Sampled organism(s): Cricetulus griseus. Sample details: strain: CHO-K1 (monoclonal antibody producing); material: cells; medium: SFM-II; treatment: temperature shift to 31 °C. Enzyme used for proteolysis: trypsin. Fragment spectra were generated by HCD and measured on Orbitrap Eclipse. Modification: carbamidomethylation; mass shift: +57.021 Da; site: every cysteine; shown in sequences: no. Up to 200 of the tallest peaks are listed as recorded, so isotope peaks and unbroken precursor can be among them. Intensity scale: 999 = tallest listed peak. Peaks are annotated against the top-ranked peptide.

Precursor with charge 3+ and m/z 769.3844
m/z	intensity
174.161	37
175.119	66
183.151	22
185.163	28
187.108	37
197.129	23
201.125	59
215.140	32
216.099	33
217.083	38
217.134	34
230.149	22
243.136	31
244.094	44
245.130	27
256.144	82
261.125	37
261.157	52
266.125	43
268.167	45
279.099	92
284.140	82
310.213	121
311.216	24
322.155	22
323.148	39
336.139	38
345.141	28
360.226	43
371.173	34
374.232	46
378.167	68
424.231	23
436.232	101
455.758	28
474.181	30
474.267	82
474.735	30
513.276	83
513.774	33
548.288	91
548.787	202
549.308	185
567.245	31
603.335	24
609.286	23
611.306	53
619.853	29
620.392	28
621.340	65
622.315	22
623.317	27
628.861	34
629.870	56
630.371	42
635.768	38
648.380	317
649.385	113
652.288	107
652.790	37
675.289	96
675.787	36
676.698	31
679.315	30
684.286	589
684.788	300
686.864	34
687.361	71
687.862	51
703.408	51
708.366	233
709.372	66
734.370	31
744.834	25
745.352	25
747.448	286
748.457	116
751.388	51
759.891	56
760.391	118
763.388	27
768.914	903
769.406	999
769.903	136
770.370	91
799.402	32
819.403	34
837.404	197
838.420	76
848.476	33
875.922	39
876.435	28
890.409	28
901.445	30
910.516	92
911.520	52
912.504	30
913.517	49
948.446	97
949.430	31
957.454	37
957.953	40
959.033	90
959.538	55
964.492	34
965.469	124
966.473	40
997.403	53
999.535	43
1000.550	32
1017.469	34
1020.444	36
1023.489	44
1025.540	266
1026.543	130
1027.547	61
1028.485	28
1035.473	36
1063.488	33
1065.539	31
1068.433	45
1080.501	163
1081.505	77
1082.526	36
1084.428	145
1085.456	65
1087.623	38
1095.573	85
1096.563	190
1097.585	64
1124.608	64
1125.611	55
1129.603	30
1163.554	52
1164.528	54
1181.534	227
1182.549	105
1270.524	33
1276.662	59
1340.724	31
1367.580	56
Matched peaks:
- 360.23: y3
- 474.27: y4
- 621.34: y5
- 708.37: y6
- 837.40: y7
- 965.47: y8
- 1080.50: y9
- 1181.53: y10
- 266.13: b3
- 323.15: b4
- 436.23: b5
- 549.31: b6
- 648.38: b7
- 747.45: b8
- 374.23: b8 2+
- 910.52: b9
- 455.76: b9 2+
- 1025.54: b10
- 513.28: b10 2+
- 1124.61: b11
- 799.40: b15 2+
- 819.40: y7-H2O
- 948.45: y8-NH3
- 1063.49: y9-NH3
- 1163.55: y10-H2O
- 1164.53: y10-NH3
- 620.39: a7
- 763.39: precursor-NH3 3+
- 345.14: int. TDQ
- 378.17: int. VYD
- 474.18: int. TDQE
- 513.77: b10 2+ iso1
- 649.39: b7 iso1
- 709.37: y6 iso1
- 748.46: b8 iso1
- 911.52: b9 iso1
- 966.47: y8 iso1
- 1026.54: b10 iso1
- 1027.55: b10 iso2
- 1081.51: y9 iso1
- 1125.61: b11 iso1
Best hit: GAHGIIVVYDVTDQESFNNVK selected as M+1
Confidence: 0.90
Lower-ranked matches: none
Mods: none
Theoretical neutral mass: 2304.1386 Da
Matched intensity: 34%
Cleavages seen: 16 of 20
Order not fixed by the main ion series: G1-H3, N19-K21